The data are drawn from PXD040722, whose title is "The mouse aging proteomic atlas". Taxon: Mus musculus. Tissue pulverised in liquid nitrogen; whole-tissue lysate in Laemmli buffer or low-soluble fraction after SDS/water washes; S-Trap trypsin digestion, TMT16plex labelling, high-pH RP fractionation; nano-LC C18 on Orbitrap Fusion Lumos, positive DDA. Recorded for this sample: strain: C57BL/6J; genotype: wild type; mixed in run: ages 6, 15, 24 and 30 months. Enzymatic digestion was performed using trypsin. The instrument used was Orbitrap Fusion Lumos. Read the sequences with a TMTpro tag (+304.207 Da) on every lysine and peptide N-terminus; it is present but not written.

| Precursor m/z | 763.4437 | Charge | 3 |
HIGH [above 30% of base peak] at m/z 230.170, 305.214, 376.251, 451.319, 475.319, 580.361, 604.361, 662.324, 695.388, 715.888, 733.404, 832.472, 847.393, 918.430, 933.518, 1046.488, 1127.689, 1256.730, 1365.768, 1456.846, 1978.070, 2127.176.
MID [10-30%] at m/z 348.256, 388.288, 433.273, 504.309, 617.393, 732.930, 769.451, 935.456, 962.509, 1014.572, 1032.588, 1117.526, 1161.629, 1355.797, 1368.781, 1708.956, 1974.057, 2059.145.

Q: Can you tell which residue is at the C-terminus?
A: K, that is, lysine.

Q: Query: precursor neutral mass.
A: 2287.309 Da, from (m/z − 1.00728) × 3.

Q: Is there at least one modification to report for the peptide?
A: Yes - deamidation on N10.

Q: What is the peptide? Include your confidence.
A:
1. AVEEVTVEKN(deam)EK - secure, 99%

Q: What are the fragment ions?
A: 451.319 is y1, 376.251 is b1, 305.214 is whole tag, 733.404 is b4, 580.361 is y2, 832.472 is b5, 475.319 is b2, 604.361 is b3, 933.518 is b6, 695.388 is y3, 1456.846 is y7, 1256.730 is y5, 1127.689 is y4, 1708.956 is b10, 1161.629 is b8, 348.256 is a1, 1355.797 is y6, 1032.588 is b7, 769.451 is y8-H2O^2, 1014.572 is b7-H2O

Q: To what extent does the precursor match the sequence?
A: The theoretical value, m/z 763.4437, yields a relative error of 0.0 ppm.

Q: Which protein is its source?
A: Tight junction protein 1 (Tjp1, P39447), residues 366 to 377.

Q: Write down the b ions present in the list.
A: b1, b2, b3, b4, b5, b6, b7, b8 and b10.

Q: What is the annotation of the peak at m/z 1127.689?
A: The signal at m/z 1127.689 corresponds to y4, namely the last 4 residues (KNEK), charge 1+.